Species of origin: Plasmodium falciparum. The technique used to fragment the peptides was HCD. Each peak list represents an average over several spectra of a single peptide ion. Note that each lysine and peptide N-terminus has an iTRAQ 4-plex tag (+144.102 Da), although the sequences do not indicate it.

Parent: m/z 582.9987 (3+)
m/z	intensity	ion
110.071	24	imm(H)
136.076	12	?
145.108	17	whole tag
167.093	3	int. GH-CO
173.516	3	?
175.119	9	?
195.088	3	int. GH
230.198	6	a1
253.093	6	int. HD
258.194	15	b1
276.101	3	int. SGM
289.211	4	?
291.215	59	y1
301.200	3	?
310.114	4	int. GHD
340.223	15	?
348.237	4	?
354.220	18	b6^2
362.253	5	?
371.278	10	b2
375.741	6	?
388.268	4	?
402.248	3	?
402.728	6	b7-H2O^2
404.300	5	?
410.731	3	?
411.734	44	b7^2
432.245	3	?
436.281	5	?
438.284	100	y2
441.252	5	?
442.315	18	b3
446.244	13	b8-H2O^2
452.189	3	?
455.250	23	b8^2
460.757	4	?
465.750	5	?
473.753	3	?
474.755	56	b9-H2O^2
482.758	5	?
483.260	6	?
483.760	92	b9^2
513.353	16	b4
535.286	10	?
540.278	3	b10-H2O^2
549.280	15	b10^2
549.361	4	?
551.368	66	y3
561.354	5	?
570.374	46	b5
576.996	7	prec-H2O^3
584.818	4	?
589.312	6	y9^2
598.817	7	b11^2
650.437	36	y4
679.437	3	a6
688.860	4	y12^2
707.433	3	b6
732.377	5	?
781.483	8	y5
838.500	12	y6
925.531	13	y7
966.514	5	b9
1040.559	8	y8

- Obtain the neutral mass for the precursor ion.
  The expression (m/z − 1.00728) × 3 evaluates to 1745.974 Da.

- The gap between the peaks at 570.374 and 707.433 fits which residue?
  The difference is 137.059, which corresponds to histidine (H), residue mass 137.059.

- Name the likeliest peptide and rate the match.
  LIAAGHDSGMVIFK
Confidence in the match: confident
Could also be: none